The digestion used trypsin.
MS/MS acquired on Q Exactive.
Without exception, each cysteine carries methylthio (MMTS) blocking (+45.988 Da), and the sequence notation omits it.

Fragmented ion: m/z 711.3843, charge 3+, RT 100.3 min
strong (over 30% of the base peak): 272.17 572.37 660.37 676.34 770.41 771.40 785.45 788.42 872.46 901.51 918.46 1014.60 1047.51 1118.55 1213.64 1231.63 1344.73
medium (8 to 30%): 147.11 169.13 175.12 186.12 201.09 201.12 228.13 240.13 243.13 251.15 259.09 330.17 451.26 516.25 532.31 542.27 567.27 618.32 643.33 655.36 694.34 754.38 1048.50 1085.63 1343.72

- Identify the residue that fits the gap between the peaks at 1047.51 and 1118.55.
  A gap of 71.04 fits alanine (A), residue mass 71.04.

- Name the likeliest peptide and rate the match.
  KFSQNAIEEALIQQEQKK
Confidence: very strong, 99%

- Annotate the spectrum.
  y1+ = 147.11, internal-EA = 201.09, internal-EE = 259.09, y7++ = 451.26, y4+ = 532.31, y5+ = 660.37, b6+ = 676.34, y6-H2O+ = 770.41, y6+ = 788.42, y7+ = 901.51, b8+ = 918.46, y8+ = 1014.60, b9+ = 1047.51, y9+ = 1085.63, b10+ = 1118.55, b11+ = 1231.63, y11+ = 1343.72, b12+ = 1344.73

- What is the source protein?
  Acyl-CoA desaturase 1 (OLE1, P21147), residues 375 to 392.

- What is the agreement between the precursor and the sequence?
  The deviation from the calculated m/z of 711.3831 is +1.8 ppm.